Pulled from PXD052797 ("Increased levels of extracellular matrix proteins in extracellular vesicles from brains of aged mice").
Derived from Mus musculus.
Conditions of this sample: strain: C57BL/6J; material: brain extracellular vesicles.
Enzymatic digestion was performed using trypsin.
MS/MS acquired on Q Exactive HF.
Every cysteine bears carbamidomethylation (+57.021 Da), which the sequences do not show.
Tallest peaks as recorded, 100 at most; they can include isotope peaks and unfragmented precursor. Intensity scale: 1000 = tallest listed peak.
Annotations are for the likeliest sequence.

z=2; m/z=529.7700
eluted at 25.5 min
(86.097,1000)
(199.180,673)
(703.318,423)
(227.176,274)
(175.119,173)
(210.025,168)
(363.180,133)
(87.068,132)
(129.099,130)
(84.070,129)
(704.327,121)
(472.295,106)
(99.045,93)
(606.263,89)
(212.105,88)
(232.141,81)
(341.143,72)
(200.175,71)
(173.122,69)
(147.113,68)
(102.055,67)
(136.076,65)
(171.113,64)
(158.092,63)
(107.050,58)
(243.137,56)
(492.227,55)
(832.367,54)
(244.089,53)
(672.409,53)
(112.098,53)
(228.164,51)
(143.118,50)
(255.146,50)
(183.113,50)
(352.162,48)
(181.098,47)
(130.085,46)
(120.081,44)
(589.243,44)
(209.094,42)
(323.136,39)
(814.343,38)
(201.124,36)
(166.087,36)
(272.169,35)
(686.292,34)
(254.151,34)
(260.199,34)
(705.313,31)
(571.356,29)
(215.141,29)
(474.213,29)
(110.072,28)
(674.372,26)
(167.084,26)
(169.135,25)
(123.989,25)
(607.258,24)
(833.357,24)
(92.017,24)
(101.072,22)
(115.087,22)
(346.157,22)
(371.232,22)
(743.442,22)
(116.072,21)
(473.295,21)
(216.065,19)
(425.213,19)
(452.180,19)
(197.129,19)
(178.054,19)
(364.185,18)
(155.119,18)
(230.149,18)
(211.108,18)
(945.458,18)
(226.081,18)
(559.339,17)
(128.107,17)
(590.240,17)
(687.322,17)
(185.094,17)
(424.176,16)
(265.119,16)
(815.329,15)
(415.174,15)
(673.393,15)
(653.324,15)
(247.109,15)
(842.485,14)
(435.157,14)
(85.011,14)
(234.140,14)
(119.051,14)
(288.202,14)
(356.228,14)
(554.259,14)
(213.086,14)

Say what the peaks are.
147.113 (y1+ +K) | 492.227 (y4+ +NCA) | 832.367 (y7+ +PNE) | 945.458 (y8+ +L) | 227.176 (b2+ +LL) | 130.085 (y1-NH3+) | 201.124 (y2-NH3+) | 474.213 (y4-H2O+) | 814.343 (y7-H2O+) | 815.329 (y7-NH3+) | 199.180 (a2+) | 86.097 (Imm-L/I) | 102.055 (Imm-E)

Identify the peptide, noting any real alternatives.
LLPNENCAK
Probability: 0.90

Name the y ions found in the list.
y1, y4, y7 and y8.

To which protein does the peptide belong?
Epidermal growth factor-binding protein type B (Egfbp2, P36368), residues 178 to 186 (not unique: other genes encoding it, 4).

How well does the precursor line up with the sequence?
We calculate m/z 529.7686, so the error is +2.7 ppm.